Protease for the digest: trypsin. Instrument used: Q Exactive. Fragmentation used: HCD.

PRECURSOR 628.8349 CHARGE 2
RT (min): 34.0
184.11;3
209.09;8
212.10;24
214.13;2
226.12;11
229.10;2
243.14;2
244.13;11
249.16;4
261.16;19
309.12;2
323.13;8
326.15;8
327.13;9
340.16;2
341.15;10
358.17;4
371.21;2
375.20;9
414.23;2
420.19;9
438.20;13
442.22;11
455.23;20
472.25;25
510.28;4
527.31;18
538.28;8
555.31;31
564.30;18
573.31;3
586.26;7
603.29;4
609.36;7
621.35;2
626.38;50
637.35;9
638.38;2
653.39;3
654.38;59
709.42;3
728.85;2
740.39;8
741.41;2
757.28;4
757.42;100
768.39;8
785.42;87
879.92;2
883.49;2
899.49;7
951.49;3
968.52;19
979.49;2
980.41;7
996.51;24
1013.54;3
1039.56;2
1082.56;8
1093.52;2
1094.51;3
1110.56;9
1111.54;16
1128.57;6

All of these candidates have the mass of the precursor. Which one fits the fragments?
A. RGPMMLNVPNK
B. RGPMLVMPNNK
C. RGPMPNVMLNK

It is B, RGPMLVMPNNK.

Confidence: very high
Ion assignments: 757.42 -> a7 | 785.42 -> b7 | 654.38 -> b6 | 626.38 -> a6 | 555.31 -> b5 | 472.25 -> y4 | 996.51 -> b9 | 212.10 -> PN internal | 455.23 -> y4-NH3 | 968.52 -> a9 | 261.16 -> y2 | 527.31 -> a5 | 244.13 -> y2-NH3 | 442.22 -> b4 | 1110.56 -> b10 | 375.20 -> y3 | 637.35 -> b6-NH3 | 768.39 -> b7-NH3 | 538.28 -> b5-NH3 | 1082.56 -> a10 | 326.15 -> PNN internal | 586.26 -> y5-NH3 | 358.17 -> y3-NH3 | 603.29 -> y5 | 184.11 -> PN-CO internal | 1093.52 -> b10-NH3 | 214.13 -> b2 | 979.49 -> b9-NH3 | 229.10 -> PM internal | 243.14 -> y2-H2O